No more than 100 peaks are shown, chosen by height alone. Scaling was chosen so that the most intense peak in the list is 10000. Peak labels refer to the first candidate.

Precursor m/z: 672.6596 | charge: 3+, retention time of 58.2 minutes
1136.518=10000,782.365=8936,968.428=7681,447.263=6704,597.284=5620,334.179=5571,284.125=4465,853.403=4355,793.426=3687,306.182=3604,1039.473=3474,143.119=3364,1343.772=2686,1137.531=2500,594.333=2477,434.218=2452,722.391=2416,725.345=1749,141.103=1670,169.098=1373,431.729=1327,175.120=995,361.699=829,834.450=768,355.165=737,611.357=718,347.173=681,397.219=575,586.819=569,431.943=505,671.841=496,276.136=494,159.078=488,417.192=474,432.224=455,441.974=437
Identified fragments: y1 175.120 | y3 434.218 | y4 597.284 | y5 725.345 | y6 782.365 | y7 853.403 | y8 968.428 | y9 1039.473 | y10 1136.518 | b2 334.179 | b3 447.263 | b4 594.333 | b5 722.391 | b6 793.426 | y3-17 417.192 | a1 143.119 | a2 306.182 | internal-PA-28 141.103 | internal-AS 159.078 | internal-PA 169.098 | internal-FQ 276.136 | internal-PAD 284.125 | internal-FQA 347.173 | internal-PADA 355.165 | y10 isotope 1137.531
Match: (cam)-LYIFQASPADAGQYVC(cam)R
Confidence: more likely than not, 75%

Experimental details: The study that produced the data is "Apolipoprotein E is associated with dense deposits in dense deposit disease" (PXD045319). Species: Homo sapiens. Conditions of this sample: material: laser-microdissected glomeruli (FFPE kidney biopsy); clinical group: dense deposit disease. Proteolytic enzyme: trypsin.